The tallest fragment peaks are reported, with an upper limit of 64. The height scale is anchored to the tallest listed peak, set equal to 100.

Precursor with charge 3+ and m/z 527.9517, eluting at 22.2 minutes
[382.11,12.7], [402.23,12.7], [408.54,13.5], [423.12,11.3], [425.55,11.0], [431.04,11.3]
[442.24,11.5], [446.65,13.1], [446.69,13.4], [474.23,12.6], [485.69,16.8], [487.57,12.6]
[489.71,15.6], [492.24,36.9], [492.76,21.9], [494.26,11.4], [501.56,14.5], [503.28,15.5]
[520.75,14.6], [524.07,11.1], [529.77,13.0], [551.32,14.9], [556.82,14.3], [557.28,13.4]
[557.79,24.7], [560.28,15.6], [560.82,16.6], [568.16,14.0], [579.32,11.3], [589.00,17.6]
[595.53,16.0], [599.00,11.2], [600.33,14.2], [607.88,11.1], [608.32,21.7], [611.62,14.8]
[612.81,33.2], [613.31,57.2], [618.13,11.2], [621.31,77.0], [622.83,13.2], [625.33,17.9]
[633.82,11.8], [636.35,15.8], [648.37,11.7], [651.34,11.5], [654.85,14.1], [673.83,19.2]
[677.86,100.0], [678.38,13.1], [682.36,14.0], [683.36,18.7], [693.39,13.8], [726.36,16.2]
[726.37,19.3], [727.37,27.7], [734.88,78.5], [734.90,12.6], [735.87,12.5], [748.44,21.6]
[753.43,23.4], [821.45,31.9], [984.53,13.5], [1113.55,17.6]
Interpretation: LNLQEYQSKKLMS
P(correct): 99%
Next best: none
Molecular formula: C69H116N18O22S; Calculated mass: 1580.8232 Da; Explained intensity: 36%; Bond coverage: 7 of 12; Protein: Succinate--CoA ligase [GDP-forming] subunit beta, mitochondrial (Suclg2, Q9Z2I8); Protein positions: 39-51; Species: Mus musculus; Order not shown by the fragments: S8-S13
Peaks accounted for:
| m/z | ion |
|---|---|
| 402.23 | y7-18^2 |
| 492.76 | y8^2 |
| 557.28 | y9^2 |
| 608.32 | b10-17^2 |
| 612.81 | y10-17^2 |
| 621.31 | y10^2 |
| 677.86 | y11^2 |
| 693.39 | y6 |
| 726.36 | y12-17^2 |
| 734.88 | y12^2 |
| 821.45 | y7 |
| 984.53 | y8 |
| 1113.55 | y9 |

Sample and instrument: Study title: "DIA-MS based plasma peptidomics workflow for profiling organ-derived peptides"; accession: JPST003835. In terms of species, the sample is from Mus musculus. Conditions of this sample: material: liver; extract: endogenous peptide extract. Peptides analyzed as is, no protease digest. Data acquired on timsTOF HT.